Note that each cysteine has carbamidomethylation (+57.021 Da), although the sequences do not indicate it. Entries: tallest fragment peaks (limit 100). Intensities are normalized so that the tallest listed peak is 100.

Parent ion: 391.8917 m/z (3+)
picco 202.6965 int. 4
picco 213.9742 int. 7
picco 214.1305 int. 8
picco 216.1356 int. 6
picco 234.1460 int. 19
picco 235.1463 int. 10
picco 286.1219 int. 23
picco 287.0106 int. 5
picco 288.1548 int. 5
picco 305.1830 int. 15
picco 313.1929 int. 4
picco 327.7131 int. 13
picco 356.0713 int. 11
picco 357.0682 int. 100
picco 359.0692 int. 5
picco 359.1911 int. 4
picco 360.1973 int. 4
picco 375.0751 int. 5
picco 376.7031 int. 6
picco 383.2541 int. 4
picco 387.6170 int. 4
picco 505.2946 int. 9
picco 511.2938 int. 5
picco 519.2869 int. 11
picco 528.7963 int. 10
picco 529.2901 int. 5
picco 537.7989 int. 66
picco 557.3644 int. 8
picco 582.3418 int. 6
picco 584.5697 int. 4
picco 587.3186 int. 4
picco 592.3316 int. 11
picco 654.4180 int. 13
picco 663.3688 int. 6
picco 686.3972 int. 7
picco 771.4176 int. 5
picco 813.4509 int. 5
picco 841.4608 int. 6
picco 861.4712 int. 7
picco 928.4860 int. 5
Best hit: VGRPTASK[Lactyl]ASK
P(correct): 90%
Mods: lactylation on K8
Calculated monoisotopic mass: 1172.6513 Da
Mass error: +1.6 ppm
Bonds covered: 7 of 10
Fragment annotation: 216.1356 y2-H2O; 234.1460 y2; 288.1548 y3-NH3; 305.1830 y3; 359.1911 internal ASK[Lactyl]; 505.2946 y4; 511.2938 b5; 528.7963 y10-H2O++; 529.2901 y10-NH3++; 537.7989 y10++; 582.3418 b6; 592.3316 y5; 663.3688 y6; 861.4712 y8

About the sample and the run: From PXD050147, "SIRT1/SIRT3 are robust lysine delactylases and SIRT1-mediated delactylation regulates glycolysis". The sample was obtained from Homo sapiens. The study asks whether the sirtuins SIRT1 and SIRT3 remove lysine lactylation (Kla) and which proteins they target. Proteins from wild-type, SIRT1 knockout and SIRT3 knockout HepG2 cells were digested, and lactylated or acetylated peptides were enriched with pan-specific antibodies and quantified. Recorded for this sample: strain: HepG2; material: cells; health: hepatoblastoma; genotype: wild type; extract: lysine lactylation peptide enrichment (pan anti-Kla). Digestion enzyme: trypsin. Note that the data were acquired on Q Exactive HF with HCD fragmentation.